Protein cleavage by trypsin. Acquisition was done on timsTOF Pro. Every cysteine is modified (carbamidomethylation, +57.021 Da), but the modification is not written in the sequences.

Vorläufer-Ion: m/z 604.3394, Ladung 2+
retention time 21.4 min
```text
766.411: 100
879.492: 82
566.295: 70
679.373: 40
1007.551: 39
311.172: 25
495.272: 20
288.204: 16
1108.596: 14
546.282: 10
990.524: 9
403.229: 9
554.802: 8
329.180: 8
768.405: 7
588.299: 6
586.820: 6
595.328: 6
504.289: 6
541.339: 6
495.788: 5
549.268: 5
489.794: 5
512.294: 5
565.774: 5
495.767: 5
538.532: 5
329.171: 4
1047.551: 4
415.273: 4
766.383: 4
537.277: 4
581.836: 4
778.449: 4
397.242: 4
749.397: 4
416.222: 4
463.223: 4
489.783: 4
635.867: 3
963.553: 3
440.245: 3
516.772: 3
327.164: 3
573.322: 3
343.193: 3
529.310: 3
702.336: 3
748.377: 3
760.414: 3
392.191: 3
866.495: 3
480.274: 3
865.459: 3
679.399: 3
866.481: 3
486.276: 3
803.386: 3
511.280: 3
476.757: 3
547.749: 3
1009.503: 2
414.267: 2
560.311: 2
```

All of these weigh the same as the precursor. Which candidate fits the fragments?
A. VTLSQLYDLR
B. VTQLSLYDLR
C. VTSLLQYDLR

B: VTQLSLYDLR. Matched fragment ions of the b and y series: 8 for A, 12 for B and 7 for C.

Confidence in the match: 0.99
Annotated peaks: 766.411 (y6); 879.492 (y7); 566.295 (y4); 679.373 (y5); 1007.551 (y8); 311.172 (b3-18); 495.272 (y8-18^2); 288.204 (y2); 1108.596 (y9); 546.282 (y9-17^2); 990.524 (y8-17); 403.229 (y3); 554.802 (y9^2); 329.180 (b3); 595.328 (precursor-18^2); 504.289 (y8^2); 549.268 (y4-17); 495.767 (y8-17^2); 749.397 (y6-17); 440.245 (y7^2); 511.280 (b5-18)